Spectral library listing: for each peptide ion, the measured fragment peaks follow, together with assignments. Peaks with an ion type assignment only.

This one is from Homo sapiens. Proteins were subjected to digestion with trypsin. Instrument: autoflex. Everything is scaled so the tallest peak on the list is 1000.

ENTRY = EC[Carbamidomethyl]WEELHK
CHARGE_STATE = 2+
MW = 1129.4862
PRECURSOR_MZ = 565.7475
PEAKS
> 266.159|95 = y2-18
> 272.063|155 = b2-18
> 284.166|176 = y2
> 397.256|116 = y3
> 412.696|192 = y6-17(2+)
> 421.210|203 = y6(2+)
> 501.222|101 = y7(2+)
> 526.295|337 = y4
> 556.746|424 = parent-18(2+)
> 557.236|124 = parent-17(2+)
> 587.187|124 = b4-18
> 637.323|230 = y5-18
> 655.333|400 = y5
> 823.404|129 = y6-18
> 841.416|1000 = y6
$$$$
Assignment confidence: 0.99

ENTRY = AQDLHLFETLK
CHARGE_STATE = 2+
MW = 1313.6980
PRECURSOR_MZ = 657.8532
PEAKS
> 315.128|216 = b3
> 479.257|137 = int. DLHL
> 500.791|380 = y8(2+)
> 558.313|418 = y9(2+)
> 565.272|159 = b5
> 613.322|109 = y10-18(2+)
> 637.356|483 = y5
> 648.861|103 = parent-18(2+)
> 678.355|143 = b6
> 750.435|1000 = y6
> 887.491|558 = y7
> 954.468|439 = b8
> 1000.579|107 = y8
> 1037.496|114 = b9-18
> 1055.510|134 = b9
> 1115.614|96 = y9
$$$$
Assignment confidence: 0.99